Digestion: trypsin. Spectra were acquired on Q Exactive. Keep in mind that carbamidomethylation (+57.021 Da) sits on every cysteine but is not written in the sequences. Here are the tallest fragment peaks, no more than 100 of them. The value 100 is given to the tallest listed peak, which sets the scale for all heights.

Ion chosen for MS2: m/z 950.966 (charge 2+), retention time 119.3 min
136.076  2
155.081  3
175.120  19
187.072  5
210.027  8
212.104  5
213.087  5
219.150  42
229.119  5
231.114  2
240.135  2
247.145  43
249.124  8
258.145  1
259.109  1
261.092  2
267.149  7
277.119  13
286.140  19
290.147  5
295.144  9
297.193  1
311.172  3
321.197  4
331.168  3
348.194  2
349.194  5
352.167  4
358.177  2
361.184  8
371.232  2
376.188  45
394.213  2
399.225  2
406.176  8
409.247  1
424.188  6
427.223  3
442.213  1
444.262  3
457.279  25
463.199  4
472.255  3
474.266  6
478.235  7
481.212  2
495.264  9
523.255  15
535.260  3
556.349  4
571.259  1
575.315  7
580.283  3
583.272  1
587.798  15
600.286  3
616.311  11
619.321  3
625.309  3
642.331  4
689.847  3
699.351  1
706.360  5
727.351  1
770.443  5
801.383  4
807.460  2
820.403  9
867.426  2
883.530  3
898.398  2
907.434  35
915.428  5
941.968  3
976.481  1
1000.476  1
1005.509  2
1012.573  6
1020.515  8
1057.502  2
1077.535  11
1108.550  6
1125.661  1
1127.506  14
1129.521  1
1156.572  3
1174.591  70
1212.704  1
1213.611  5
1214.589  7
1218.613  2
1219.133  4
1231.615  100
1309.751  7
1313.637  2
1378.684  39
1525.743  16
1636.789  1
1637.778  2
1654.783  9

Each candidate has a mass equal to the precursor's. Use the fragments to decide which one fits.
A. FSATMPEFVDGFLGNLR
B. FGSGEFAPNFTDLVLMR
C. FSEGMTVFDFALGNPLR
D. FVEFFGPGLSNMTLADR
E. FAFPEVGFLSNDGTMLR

Candidate D. Matches among the b and y ions: 1 for A, 1 for B, 3 for C, 22 for D and 1 for E.

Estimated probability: 99%
Ion assignments: y1 = 175.120, y2 = 290.147, y3 = 361.184, y4 = 474.266, y5 = 575.315, y6 = 706.360, y7 = 820.403, y8 = 907.434, y9 = 1020.515, y10 = 1077.535, y11 = 1174.591, y11++ = 587.798, y12 = 1231.615, y12++ = 616.311, y13 = 1378.684, y13++ = 689.847, y14 = 1525.743, y15 = 1654.783, b2 = 247.145, b3 = 376.188, b4 = 523.255, b6 = 727.351, y11-H2O = 1156.572, y12-H2O = 1213.611, y12-NH3 = 1214.589, y15-H2O = 1636.789, y15-NH3 = 1637.778, b3-H2O = 358.177, a2 = 219.150, a3 = 348.194, a4 = 495.264, a6 = 699.351, prec-H2O++ = 941.968, GP internal = 155.081, AD internal = 187.072, GPG internal = 212.104, VE internal = 229.119, GLS-H2O internal = 240.135, EF-CO internal = 249.124, GLS internal = 258.145, EF-H2O internal = 259.109, FF-CO internal = 267.149, EF internal = 277.119, FF internal = 295.144, FFG internal = 352.167, EFF-H2O internal = 406.176, EFF internal = 424.188, EFFG internal = 481.212, PGLSNM internal = 600.286